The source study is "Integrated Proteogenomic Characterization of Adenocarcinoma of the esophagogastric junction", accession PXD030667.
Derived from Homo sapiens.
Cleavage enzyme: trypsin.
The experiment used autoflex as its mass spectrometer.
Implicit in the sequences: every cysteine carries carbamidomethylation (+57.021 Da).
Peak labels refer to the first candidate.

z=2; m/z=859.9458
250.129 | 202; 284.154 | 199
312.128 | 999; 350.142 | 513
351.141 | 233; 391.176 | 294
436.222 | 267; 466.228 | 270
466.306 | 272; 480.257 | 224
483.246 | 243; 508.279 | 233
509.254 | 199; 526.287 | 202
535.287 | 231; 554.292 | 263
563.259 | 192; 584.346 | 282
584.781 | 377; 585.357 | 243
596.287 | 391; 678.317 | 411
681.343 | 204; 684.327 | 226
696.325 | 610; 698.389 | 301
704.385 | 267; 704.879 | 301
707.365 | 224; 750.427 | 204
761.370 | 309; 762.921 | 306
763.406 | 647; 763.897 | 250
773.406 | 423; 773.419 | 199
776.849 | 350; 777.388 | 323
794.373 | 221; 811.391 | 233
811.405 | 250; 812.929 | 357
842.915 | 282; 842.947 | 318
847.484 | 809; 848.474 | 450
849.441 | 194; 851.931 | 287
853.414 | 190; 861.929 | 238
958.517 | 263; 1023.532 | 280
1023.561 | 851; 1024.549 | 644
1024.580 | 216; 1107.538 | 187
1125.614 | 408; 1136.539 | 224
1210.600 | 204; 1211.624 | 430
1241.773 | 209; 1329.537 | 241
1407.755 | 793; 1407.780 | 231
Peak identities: 584.346 [y5], 698.389 [y6 +N], 1023.561 [y9 +PVE], 1211.624 [y11 +ST], 1407.755 [y13 +PV], 704.385 [y13^2], 312.128 [b3 +SSH], 696.325 [b7], 554.292 [y10-NH3^2], 763.897 [y14-H2O^2], 391.176 [b4-H2O], 678.317 [b7-H2O]
First choice: SSHPVSTPVENPAQIR
Reliability: more likely than not